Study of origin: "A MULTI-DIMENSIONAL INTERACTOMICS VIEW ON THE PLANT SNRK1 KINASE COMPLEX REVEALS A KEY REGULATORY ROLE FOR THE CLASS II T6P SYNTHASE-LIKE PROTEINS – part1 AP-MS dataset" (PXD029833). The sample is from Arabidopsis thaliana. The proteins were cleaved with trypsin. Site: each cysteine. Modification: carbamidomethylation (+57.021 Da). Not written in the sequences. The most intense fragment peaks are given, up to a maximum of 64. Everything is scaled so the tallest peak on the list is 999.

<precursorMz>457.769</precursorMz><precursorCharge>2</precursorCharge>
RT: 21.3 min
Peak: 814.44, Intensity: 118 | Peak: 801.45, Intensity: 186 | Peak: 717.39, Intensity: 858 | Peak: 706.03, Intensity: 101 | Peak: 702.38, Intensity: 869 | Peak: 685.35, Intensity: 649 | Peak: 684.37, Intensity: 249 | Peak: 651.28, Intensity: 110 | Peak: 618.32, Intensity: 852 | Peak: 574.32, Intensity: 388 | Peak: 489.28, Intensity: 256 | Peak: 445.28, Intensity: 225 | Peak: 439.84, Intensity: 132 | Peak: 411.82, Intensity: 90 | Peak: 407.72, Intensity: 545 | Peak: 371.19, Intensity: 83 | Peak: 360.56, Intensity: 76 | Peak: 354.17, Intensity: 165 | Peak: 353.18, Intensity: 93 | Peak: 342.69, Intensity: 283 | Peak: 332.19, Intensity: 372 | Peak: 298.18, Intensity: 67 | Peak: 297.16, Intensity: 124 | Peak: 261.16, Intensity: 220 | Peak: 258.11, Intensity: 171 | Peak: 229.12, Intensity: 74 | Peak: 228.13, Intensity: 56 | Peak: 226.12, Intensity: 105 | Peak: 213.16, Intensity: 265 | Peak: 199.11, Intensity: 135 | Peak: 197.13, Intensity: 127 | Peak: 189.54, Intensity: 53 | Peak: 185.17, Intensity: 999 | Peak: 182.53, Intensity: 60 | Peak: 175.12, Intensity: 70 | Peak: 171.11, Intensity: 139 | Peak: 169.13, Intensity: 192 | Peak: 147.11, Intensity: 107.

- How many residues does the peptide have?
  Residues: 8.

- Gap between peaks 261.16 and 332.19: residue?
  The residue mass of alanine (A) is 71.04, which matches the gap of 71.03.

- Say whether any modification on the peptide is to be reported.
  No modifications to list.

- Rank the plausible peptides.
  #1 LVQEIANK (prob. 99%)

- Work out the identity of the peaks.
  147.11 -> y(1)+, 261.16 -> y(2)+, 332.19 -> y(3)+, 445.28 -> y(4)+, 574.32 -> y(5)+, 702.38 -> y(6)+, 801.45 -> y(7)+, 213.16 -> b(2)+, 684.37 -> y(6)-H2O+, 685.35 -> y(6)-NH3+, 342.69 -> y(6)-H2O++, 185.17 -> a(2)+, 228.13 -> int VQ, 258.11 -> int QE, 353.18 -> int QEI-H2O, 371.19 -> int QEI
Looks chimeric with: TPVENSLR/2 at m/z 458.25, with 175.12 -> y(1)+, 199.11 -> b(2)+, 489.28 -> y(4)+, 618.32 -> y(5)+, 717.39 -> y(6)+, 814.44 -> y(7)+